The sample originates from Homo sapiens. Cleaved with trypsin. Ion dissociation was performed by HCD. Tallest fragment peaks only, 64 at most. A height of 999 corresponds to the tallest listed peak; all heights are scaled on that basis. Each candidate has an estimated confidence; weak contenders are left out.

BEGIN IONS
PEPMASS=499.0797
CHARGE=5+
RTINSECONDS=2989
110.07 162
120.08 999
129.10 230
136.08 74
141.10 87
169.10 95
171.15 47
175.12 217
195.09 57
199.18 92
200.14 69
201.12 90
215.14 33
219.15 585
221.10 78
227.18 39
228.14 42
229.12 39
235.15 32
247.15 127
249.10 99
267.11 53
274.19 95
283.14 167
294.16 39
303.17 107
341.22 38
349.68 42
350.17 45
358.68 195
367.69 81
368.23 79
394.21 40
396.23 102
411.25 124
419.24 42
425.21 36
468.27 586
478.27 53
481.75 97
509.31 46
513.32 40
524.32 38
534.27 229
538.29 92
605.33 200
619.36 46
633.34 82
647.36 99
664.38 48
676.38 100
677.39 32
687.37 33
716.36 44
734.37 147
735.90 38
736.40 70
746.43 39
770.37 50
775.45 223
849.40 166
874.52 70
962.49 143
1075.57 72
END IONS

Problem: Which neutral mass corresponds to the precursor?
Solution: Taking the proton mass 1.00728 off the m/z and then multiplying by 5 gives 2490.362 Da.

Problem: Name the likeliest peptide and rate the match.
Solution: FVVYRDLKPANILLDEHGHVR, secure, 99%

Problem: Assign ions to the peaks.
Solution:
m/z 110.07: H immonium
m/z 120.08: F immonium
m/z 136.08: Y immonium
m/z 141.10: internal PA-CO
m/z 169.10: internal PA
m/z 175.12: y1
m/z 195.09: internal HG
m/z 199.18: internal IL-CO
m/z 200.14: internal NI-CO
m/z 201.12: internal DL-CO
m/z 219.15: a2
m/z 227.18: internal IL
m/z 228.14: internal NI
m/z 229.12: internal DL
m/z 247.15: b2
m/z 249.10: internal EH-H2O
m/z 267.11: internal EH
m/z 274.19: y2
m/z 283.14: internal PAN
m/z 294.16: internal GHV
m/z 303.17: y5 2+
m/z 341.22: internal NIL
m/z 358.68: y6-H2O 2+
m/z 367.69: y6 2+
m/z 396.23: internal PANI
m/z 411.25: y3
m/z 419.24: internal VYR
m/z 425.21: y7 2+
m/z 468.27: y4
m/z 481.75: y8 2+
m/z 509.31: internal PANIL
m/z 513.32: internal RDLK
m/z 534.27: internal VYRD
m/z 538.29: y9 2+
m/z 605.33: y5
m/z 687.37: y12 2+
m/z 716.36: y6-H2O
m/z 734.37: y6
m/z 735.90: y13 2+
m/z 849.40: y7
m/z 962.49: y8
m/z 1075.57: y9